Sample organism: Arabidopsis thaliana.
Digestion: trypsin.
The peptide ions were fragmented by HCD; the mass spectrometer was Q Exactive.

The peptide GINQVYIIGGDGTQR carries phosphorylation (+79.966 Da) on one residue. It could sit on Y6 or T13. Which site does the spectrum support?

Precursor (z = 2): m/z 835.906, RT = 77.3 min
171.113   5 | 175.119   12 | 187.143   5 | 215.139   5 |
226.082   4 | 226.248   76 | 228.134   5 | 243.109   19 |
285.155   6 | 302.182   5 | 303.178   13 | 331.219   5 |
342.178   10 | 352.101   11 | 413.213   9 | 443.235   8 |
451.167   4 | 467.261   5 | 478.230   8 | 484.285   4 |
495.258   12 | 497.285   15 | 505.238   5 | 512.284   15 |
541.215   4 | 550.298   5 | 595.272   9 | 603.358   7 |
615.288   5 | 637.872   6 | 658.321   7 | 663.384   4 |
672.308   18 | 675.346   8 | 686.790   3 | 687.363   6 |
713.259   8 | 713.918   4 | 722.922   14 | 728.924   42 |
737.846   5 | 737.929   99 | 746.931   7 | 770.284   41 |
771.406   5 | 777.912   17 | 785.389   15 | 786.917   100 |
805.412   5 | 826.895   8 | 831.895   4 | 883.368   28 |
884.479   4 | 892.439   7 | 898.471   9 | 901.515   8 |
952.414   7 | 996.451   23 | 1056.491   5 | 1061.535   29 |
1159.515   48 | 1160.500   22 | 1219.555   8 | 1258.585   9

The evidence from y7 at 770.284, y8 at 883.368 and y9 at 996.451 fits T13 and not Y6. The site of modification is T13; the peptide is GINQVYIIGGDGT(+79.97)QR.

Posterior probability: 90%
Peak labels:
b2	171.113
y1	175.119
int IN	228.134
int NQ	243.109
b3	285.155
y2	303.178
int NQV	342.178
b4	413.213
y4-H3PO4	443.235
a5	484.285
b5-NH3	495.258
int NQVY	505.238
b5	512.284
y4	541.215
y6-H3PO4	615.288
b6-NH3	658.321
y7-H3PO4	672.308
b6	675.346
y6	713.259
y7	770.284
b7-NH3	771.406
y8-H3PO4	785.389
parent-H3PO4++	786.917
parent-H2O++	826.895
y8	883.368
y9-H3PO4	898.471
b8	901.515
y9	996.451
y10-H3PO4	1061.535
y10	1159.515
y11	1258.585